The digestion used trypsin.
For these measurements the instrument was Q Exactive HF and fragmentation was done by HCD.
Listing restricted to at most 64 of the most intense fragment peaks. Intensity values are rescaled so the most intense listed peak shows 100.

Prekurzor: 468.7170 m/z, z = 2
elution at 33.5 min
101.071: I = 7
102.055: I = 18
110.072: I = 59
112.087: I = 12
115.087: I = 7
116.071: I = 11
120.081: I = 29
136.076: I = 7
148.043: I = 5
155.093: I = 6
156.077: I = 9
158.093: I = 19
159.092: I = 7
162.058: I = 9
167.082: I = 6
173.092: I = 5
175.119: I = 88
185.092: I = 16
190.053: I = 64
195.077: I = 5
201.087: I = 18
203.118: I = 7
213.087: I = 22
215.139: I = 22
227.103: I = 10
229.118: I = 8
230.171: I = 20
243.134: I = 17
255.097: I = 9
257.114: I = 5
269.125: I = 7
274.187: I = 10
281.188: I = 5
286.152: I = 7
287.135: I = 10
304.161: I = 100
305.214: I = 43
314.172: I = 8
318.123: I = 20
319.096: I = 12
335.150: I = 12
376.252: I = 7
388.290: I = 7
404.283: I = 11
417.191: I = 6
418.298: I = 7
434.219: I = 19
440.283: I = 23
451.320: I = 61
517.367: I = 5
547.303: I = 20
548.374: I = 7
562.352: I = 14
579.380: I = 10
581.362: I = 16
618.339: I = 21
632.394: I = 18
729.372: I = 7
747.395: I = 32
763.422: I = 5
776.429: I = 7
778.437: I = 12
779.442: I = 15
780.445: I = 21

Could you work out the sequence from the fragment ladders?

Precursor m/z 468.7170 at 2+ works out to 935.419 Da neutral mass.

y-ion ladder, read starting at the C-terminus, from H2O plus a proton (19.018):
y1 175.119: +156.101 = R
y2 335.150: +160.031 = C(+57.02)
y3 434.219: +99.069 = V
y4 547.303: +113.084 = L/I
y5 618.339: +71.036 = A
Difference between MH+ and the last y ion: 318.09 = residues left unassigned

From a start of one proton (1.007), the b ions read from the N-terminal end:
b1 190.053: +189.046 = M(+15.99) with the terminal +42.01
b2 319.096: +129.043 = E

The peptide comes out as [Acetyl]-M[Oxidation]EALVC[Carbamidomethyl]R, calculated mass 935.420 Da. Telling L from I takes more than these masses.

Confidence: 99%
Identified fragments: 175.119 = y1, 335.150 = y2, 434.219 = y3, 547.303 = y4, 618.339 = y5, 190.053 = b1, 319.096 = b2, 158.093 = y1-17, 318.123 = y2-17, 417.191 = y3-17, 729.372 = y6-18, 255.097 = b2-64, 162.058 = a1, 314.172 = int EAL, 102.055 = imm(E), 112.087 = imm(R-17)